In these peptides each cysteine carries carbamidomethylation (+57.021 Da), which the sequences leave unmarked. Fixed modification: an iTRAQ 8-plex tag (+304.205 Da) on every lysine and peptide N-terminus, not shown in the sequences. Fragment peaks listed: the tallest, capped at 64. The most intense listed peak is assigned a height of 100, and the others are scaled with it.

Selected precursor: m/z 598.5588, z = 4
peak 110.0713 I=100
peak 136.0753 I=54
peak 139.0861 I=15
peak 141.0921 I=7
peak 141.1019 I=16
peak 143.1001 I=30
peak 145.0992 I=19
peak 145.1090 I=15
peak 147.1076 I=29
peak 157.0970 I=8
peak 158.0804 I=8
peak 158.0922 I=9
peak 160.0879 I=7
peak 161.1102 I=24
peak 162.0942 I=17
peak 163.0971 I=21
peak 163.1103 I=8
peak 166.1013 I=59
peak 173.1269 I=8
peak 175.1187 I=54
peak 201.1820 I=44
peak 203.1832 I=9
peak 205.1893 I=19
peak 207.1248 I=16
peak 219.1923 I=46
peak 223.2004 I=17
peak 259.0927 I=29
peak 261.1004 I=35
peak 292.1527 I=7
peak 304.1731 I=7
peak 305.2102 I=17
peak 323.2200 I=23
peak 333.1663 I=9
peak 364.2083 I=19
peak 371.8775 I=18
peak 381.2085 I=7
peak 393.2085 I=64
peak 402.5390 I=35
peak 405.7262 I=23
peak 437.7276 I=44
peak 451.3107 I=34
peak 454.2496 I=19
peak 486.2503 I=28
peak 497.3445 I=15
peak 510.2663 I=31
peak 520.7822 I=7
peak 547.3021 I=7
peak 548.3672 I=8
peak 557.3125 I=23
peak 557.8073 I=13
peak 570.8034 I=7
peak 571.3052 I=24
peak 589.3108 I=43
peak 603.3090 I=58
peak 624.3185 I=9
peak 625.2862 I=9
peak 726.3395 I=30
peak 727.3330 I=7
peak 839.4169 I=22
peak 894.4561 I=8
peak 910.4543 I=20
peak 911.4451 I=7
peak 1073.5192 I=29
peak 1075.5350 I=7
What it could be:
- RHEM(ox)PPHIYAITDTAYR | 99%
Modified residues: oxidation on M4
Formula: C99[13C]7H163N30[15N]O30S
Monoisotopic mass: 2390.2108 Da
Precursor mass error: -2.0 ppm
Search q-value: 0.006
Assigned peaks: 110.07 -> imm(H), 136.08 -> imm(Y), 158.09 -> y1-17, 175.12 -> y1, 292.15 -> b4(3+), 305.21 -> whole tag, 364.21 -> b3(2+), 402.54 -> b7(3+), 437.73 -> b4(2+), 486.25 -> b5(2+), 510.27 -> y4, 603.31 -> b7(2+), 625.29 -> y5, 726.34 -> y6, 839.42 -> y7, 910.45 -> y8, 1073.52 -> y9

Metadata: Protein cleavage by trypsin. For these measurements the instrument was Q Exactive.